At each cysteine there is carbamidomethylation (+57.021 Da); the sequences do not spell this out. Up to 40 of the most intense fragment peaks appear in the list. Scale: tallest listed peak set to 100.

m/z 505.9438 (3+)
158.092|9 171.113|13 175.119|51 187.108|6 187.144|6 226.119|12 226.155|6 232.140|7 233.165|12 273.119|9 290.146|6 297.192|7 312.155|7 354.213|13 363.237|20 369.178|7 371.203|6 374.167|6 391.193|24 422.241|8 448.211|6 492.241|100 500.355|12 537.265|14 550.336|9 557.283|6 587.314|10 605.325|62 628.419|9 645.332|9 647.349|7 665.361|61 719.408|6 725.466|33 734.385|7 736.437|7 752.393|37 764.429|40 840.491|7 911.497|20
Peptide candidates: {"KPAGPVDVFLTTDR": "very high"}
Mods: none
Calculated monoisotopic mass: 1514.8093 Da
Precursor mass error: +0.2 ppm
Share of listed intensity explained: 77%
Bonds covered: 11 of 13
Source protein: PAN domain protein (SPO0133, Q5LWT4)
Position in protein: 590-603
Protein's organism: Ruegeria pomeroyi
Observed mass: 1514.810 Da
Annotated peaks: 175.119 y1, 290.146 y2, 391.193 y3, 492.241 y4, 605.325 y5, 752.393 y6, 226.155 b2, 297.192 b3, 354.213 b4, 550.336 b6, 665.361 b7, 764.429 b8, 911.497 b9, 158.092 y1-NH3, 273.119 y2-NH3, 374.167 y3-NH3, 587.314 y5-H2O, 734.385 y6-H2O, 647.349 b7-H2O, 736.437 a8, 226.119 internal PAG, 312.155 internal PVD, 369.178 internal GPVD, 422.241 internal PAGPV, 537.265 internal PAGPVD

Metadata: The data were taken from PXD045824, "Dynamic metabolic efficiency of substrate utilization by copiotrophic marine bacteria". Organisms in this study: Alteromonas macleodii and Ruegeria pomeroyi DSS-3. Sample conditions: strain: DSS-3; material: cells; medium: glucose + acetate. The enzyme used for digestion was trypsin. Instrument for these spectra: Orbitrap Fusion.